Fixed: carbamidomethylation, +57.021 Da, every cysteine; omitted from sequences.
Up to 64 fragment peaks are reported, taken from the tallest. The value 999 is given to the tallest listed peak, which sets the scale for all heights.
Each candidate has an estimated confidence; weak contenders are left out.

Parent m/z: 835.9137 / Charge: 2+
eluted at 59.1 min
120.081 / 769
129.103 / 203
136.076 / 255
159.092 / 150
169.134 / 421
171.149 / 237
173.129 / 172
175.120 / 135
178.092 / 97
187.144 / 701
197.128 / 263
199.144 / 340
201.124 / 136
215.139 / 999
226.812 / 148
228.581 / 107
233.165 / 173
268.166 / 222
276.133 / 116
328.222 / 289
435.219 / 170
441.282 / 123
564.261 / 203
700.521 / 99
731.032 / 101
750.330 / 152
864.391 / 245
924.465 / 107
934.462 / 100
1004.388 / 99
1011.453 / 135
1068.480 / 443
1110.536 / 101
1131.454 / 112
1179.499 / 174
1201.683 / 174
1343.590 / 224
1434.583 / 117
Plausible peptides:
* TLLFQGFNWESSNK - secure
Mods: none
Elemental formula: C77H111N19O23
Calculated monoisotopic mass: 1669.8100 Da
Error: +1.7 ppm
Cleavages seen: 8 of 13
Measured neutral mass: 1669.813 Da
Termini: one end was not made by the enzyme
Annotation:
  435.219 y4
  564.261 y5 +E
  750.330 y6 +W
  864.391 y7 +N
  1011.453 y8 +F
  1068.480 y9 +G
  1343.590 y11 +FQ
  215.139 b2 +TL
  328.222 b3 +L
  129.103 y1-H2O
  1179.499 y10-NH3
  197.128 b2-H2O
  187.144 a2
  276.133 internal FQ
  120.081 F immonium
  159.092 W immonium

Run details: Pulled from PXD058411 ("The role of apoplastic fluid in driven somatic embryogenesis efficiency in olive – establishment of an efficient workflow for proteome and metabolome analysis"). Sample organism: Olea europaea subsp. europaea. Recorded for this sample: strain: cultivar Galega vulgar, embryogenic line; material: conditioned culture medium (secretome). Proteins were digested with trypsin. Tandem mass spectra were obtained on Orbitrap Exploris 240.